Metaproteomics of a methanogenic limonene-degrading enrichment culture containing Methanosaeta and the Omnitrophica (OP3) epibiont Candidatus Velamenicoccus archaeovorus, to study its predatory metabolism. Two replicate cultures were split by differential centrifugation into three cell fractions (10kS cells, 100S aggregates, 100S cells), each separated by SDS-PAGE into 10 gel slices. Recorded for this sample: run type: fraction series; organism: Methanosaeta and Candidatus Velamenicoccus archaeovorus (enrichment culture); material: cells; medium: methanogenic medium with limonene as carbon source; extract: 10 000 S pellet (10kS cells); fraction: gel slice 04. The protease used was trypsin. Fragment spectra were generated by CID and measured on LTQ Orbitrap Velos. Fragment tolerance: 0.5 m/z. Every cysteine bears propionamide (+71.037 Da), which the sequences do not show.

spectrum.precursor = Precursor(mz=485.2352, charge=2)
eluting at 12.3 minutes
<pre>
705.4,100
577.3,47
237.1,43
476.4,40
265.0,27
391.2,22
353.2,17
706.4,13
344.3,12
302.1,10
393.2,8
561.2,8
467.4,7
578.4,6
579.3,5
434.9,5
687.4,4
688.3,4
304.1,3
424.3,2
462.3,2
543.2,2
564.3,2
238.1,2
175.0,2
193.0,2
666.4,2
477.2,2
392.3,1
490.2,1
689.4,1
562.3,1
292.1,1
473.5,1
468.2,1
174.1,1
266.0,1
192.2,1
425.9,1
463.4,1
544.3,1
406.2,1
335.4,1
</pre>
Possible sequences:
* TYQSVSER (almost certain, 99%)
Modified residues: none
Precursor mass error: -0.5 ppm
Share of listed intensity explained: 87%
Bond coverage: 5 of 7
Precursor neutral mass: 968.456 Da
Residues whose order the peaks leave open: S4-V5, E7-R8
Marked peaks:
  237.1 a2
  265.0 b2
  304.1 y2
  344.3 y6-18(2+)
  353.2 y6(2+)
  391.2 y3
  392.3 y3 M+1
  393.2 b3
  434.9 y7(2+)
  462.3 b4-18
  476.4 precursor-18(2+)
  561.2 b5-18
  577.3 y5
  578.4 y5 M+1
  579.3 b5
  687.4 y6-18
  705.4 y6
  706.4 y6 M+1